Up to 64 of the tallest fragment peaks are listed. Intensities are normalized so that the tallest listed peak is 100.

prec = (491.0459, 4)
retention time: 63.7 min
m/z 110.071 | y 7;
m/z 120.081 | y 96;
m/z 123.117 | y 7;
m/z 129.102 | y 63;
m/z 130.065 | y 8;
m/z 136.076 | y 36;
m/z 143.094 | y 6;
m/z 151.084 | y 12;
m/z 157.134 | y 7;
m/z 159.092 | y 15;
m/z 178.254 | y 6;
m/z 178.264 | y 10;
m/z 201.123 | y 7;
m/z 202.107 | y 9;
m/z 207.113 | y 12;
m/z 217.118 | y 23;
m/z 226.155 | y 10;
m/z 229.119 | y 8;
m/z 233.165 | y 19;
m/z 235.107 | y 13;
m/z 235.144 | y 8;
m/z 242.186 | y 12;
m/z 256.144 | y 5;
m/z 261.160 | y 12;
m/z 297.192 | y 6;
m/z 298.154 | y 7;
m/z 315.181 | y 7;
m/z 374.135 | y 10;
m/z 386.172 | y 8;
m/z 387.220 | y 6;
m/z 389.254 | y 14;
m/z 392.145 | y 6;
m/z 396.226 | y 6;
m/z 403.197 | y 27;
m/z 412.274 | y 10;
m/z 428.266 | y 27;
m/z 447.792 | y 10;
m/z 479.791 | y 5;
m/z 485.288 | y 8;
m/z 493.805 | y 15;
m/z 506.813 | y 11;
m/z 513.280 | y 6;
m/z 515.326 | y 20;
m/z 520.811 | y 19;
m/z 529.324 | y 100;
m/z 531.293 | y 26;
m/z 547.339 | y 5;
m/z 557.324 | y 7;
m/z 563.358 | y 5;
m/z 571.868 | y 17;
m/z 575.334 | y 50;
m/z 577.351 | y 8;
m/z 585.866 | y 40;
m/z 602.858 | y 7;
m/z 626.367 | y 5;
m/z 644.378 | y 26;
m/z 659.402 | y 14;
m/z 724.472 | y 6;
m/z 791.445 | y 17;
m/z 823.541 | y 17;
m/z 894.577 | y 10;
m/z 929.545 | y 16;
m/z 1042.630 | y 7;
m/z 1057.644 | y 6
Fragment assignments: 120.081 [Imm-F], 136.076 [Imm-Y], 159.092 [Imm-W], 207.113 [int YA-28], 217.118 [y2], 226.155 [b2], 233.165 [int IF-28], 235.107 [int YA], 242.186 [int KL], 261.160 [int IF], 297.192 [b5-18^2], 315.181 [int KW], 387.220 [y6-18^2], 389.254 [int FLK], 396.226 [y6^2], 403.197 [y3], 412.274 [b7^2], 428.266 [int LKW], 485.288 [b8-17^2], 493.805 [b8^2], 513.280 [y4-18], 520.811 [b9-17^2], 529.324 [b9^2], 531.293 [y4], 575.334 [int FLKW], 577.351 [b10-17^2], 585.866 [b10^2], 626.367 [y5-18], 644.378 [y5], 659.402 [b11^2], 724.472 [b6], 791.445 [y6], 823.541 [b7], 1057.644 [b9]
Proposed sequence: KPKEKLVYAIFLKWPT
ID confidence: firm, 99%
Mods: none
Calculated mass: 1960.1550 Da
Share of listed intensity explained: 69%
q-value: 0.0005
Precursor neutral mass: 1960.154 Da
Residues whose order the peaks leave open: K1-P2, K3-L6, P15-T16

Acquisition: Biological source: Homo sapiens. Recorded for this sample: material: brain tumor tissue; clinical group: medulloblastoma; extract: HLA class II immunoprecipitation (Tü39 and L243). Digestion protocol: none (no protease). Fragmentation: HCD; instrument: Orbitrap Fusion Lumos.